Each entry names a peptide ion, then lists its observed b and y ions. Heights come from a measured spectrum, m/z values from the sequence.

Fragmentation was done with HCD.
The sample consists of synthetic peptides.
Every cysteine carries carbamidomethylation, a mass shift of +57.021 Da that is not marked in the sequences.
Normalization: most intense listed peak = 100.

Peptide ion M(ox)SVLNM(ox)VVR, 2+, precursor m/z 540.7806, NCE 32
(747.4182,100.0) = y6
(634.3341,76.6) = y5
(334.1431,65.7) = b3
(235.0747,62.4) = b2
(846.4866,40.5) = y7
(175.1190,24.9) = y1
(933.5186,21.1) = y8
(274.1874,14.7) = y2
(520.2912,14.5) = y4
(373.2558,13.9) = y3
(374.2127,10.4) = y6++
(317.6707,3.5) = y5++
(423.7469,3.2) = y7++
(447.2272,2.5) = b4
(708.3055,1.5) = b6
(561.2701,0.8) = b5
(807.3739,0.6) = b7
(260.6492,0.4) = y4++

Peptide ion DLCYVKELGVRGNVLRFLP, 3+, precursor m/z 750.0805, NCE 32
(799.4805,100.0) = y14++
(849.0147,75.6) = y15++
(930.5463,72.4) = y16++
(389.1489,64.1) = b3
(735.4330,52.0) = y13++
(1010.5616,50.7) = y17++
(670.9117,42.7) = y12++
(229.1183,27.9) = b2
(614.3697,17.2) = y11++
(116.0706,15.6) = y1
(552.2123,10.9) = b4
(915.5411,4.9) = y8
(651.2807,4.8) = b5
(908.4182,3.6) = b7
(585.8589,2.8) = y10++
(536.3247,2.6) = y9++
(229.1547,1.8) = y2
(645.4083,1.8) = y5
(667.3503,1.6) = b11++
(1067.0854,1.1) = b18++
(1067.1038,1.1) = y18++
(802.4167,0.9) = b14++
(858.5196,0.9) = y7
(1021.5023,0.8) = b8

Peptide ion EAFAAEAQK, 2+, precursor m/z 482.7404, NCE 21
(546.2882,100.0) = y5
(617.3253,77.4) = y6
(382.7005,54.4) = y7++
(475.2511,51.3) = y4
(764.3937,47.4) = y7
(201.0870,22.8) = b2
(346.2085,17.4) = y3
(147.1128,10.1) = y1
(348.1554,8.6) = b3
(309.1663,5.2) = y6++
(275.1714,5.0) = y2
(419.1925,3.5) = b4
(835.4308,3.1) = y8
(418.2191,1.7) = y8++
(490.2296,1.6) = b5
(619.2722,1.0) = b6
(690.3093,0.7) = b7
(818.3679,0.4) = b8

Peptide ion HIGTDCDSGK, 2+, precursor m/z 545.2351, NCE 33
(839.3199,100.0) = y8
(251.1503,60.7) = b2
(952.4041,33.4) = y9
(291.1663,26.6) = y3
(147.1128,13.7) = y1
(204.1343,13.1) = y2
(566.2239,13.1) = y5
(943.3574,13.0) = b9

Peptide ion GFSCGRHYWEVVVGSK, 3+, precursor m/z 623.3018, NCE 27
(832.4041,100.0) = y14++
(717.4141,33.9) = y7
(690.3011,30.2) = b11++
(708.8727,28.9) = y12++
(640.7669,28.1) = b10++
(903.4935,26.9) = y8
(788.8881,25.2) = y13++
(483.2060,23.8) = b8++
(802.3413,21.1) = b7
(588.3715,20.2) = y6
(147.1128,19.0) = y1
(205.0972,18.3) = b2
(576.2456,17.1) = b9++
(291.1663,17.0) = y3
(739.8353,16.2) = b12++
(390.2347,15.5) = y4
(401.6743,13.4) = b7++
(489.3031,13.0) = y5
(234.1448,9.3) = y2
(817.8802,6.6) = b14++
(533.7820,6.4) = y9++
(965.4047,5.6) = b8
(292.1292,5.4) = b3
(1066.5568,4.7) = y9
(665.2824,4.1) = b6
(602.3115,3.3) = y10++
(680.3621,3.0) = y11++
(452.2504,1.9) = y8++
(905.9383,1.1) = y15++

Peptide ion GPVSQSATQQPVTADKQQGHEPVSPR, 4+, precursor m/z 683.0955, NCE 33
(873.4501,100.0) = y16++
(627.3097,87.7) = b7
(555.3250,56.0) = y5
(155.0815,53.4) = b2
(775.3895,46.4) = y14++
(582.6358,23.5) = y16+++
(689.3471,15.5) = y12++
(631.8336,14.1) = y11++
(724.8657,13.8) = y13++
(254.1499,13.8) = b3
(684.3675,13.1) = y6
(878.4479,13.0) = y8
(984.4745,11.6) = b10
(824.9237,10.8) = y15++
(725.3698,10.2) = y20+++
(175.1190,8.5) = y1
(359.2037,8.3) = y3
(1006.5065,7.7) = y9
(856.4159,7.6) = b9
(272.1717,7.3) = y2
(469.2405,7.0) = b5
(682.6715,6.4) = b20+++
(1134.5651,5.7) = y10
(754.3805,4.7) = y21+++
(341.1819,4.6) = b4
(1262.6600,4.5) = y11
(517.2621,3.6) = y14+++

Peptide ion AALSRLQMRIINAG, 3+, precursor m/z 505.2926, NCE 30
(686.3981,100.0) = y12++
(684.4006,93.7) = b12++
(629.8561,32.9) = y11++
(721.9166,32.4) = y13++
(627.3792,17.6) = b11++
(143.0815,16.3) = b2
(147.0764,13.8) = y2
(719.9192,8.6) = b13++
(514.2951,6.4) = b9++
(570.8372,3.7) = b10++
(586.3400,3.1) = y10++
(256.1656,2.3) = b3
(261.1194,2.2) = y3

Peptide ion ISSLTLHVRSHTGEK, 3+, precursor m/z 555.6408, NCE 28
(776.4155,100.0) = y14++
(732.8995,77.1) = y13++
(632.8415,17.0) = y11++
(201.1234,14.4) = b2
(689.3835,12.4) = y12++
(147.1128,6.9) = y1
(582.3176,5.3) = y10++
(525.7756,5.0) = y9++
(658.3155,2.0) = y6
(759.9048,2.0) = b14++
(1050.5439,1.6) = y9
(434.2245,1.5) = y4

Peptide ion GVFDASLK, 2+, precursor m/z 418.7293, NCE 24
(680.3614,100.0) = y6
(157.0972,22.8) = b2
(533.2930,21.0) = y5
(418.2660,18.4) = y4
(340.6843,16.5) = y6++
(347.2289,3.4) = y3
(260.1969,2.7) = y2
(147.1128,2.6) = y1
(304.1656,1.0) = b3
(390.2185,0.9) = y7++
(690.3457,0.2) = b7
(490.2296,0.2) = b5
(779.4298,0.1) = y7
(577.2617,0.1) = b6

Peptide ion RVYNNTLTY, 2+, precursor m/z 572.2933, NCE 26
(861.4577,100.0) = b7
(283.1288,77.1) = y2
(481.7563,45.1) = b8++
(748.3737,43.1) = b6
(962.5054,35.9) = b8
(182.0812,35.6) = y1
(374.6905,22.4) = b6++
(647.3260,12.2) = b5
(533.2831,4.3) = b4
(431.2325,3.7) = b7++
(324.1666,2.6) = b5++
(419.2401,2.2) = b3
(396.2129,2.0) = y3
(256.1768,1.2) = b2
(497.2606,0.5) = y4

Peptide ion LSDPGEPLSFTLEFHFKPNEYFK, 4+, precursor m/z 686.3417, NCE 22
(809.7388,100.0) = y20+++
(715.3666,59.8) = y17+++
(848.0812,48.3) = y21+++
(649.3280,29.9) = b17+++
(599.2672,29.7) = b6
(201.1234,29.6) = b2
(316.1503,27.3) = b3
(967.4778,22.5) = y15++
(1072.5463,20.1) = y8
(850.4276,18.4) = y13++
(923.9618,16.3) = y14++
(809.4039,14.0) = b8
(896.4360,13.4) = b9
(645.3210,11.7) = y15+++
(696.3199,10.3) = b7
(877.0919,10.0) = y22+++
(743.3617,9.5) = y11++
(567.2875,7.8) = y13+++
(799.9037,7.6) = y12++
(605.3062,7.5) = y9++
(678.8404,7.1) = y10++
(616.3103,5.7) = y14+++
(777.3879,4.9) = y19+++
(147.1128,3.8) = y1

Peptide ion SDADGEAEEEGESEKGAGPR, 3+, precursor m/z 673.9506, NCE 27
(723.3288,100.0) = y14++
(816.3608,91.2) = y16++
(873.8743,70.0) = y17++
(909.3928,58.6) = y18++
(203.0663,58.3) = b2
(687.8102,55.7) = y13++
(623.2889,29.9) = y12++
(787.8501,22.2) = y15++
(274.1034,20.2) = b3
(389.1303,17.6) = b4
(558.7676,12.6) = y11++
(494.2463,12.5) = y10++
(987.4854,10.8) = y10
(457.2518,9.4) = y5
(801.4213,8.8) = y8
(575.1943,7.2) = b6
(966.9063,6.2) = y19++
(646.2314,5.8) = b7
(401.2143,4.6) = y8++
(585.3467,4.2) = y6
(446.1518,3.4) = b5
(1245.5706,3.3) = y12
(1116.5280,3.0) = y11
(329.1932,2.8) = y3

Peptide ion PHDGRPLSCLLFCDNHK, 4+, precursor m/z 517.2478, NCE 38
(510.7376,100.0) = b9++
(235.1190,59.3) = b2
(147.1128,47.3) = y1
(673.2722,46.8) = y5
(820.3406,46.0) = y6
(465.2397,38.6) = b12+++
(567.2797,36.2) = b10++
(284.1717,28.4) = y2
(430.7223,24.5) = b8++
(398.2146,23.0) = y3
(513.2416,21.9) = y4
(387.2063,13.7) = b7++
(467.2160,12.2) = y7++
(933.4247,6.3) = y7
(1020.4680,6.0) = b9
(410.6740,5.6) = y6++
(350.1459,4.8) = b3
(225.0956,4.4) = y5+++
(337.1398,4.4) = y5++
(1133.5520,3.9) = b10
(282.1379,3.3) = b5++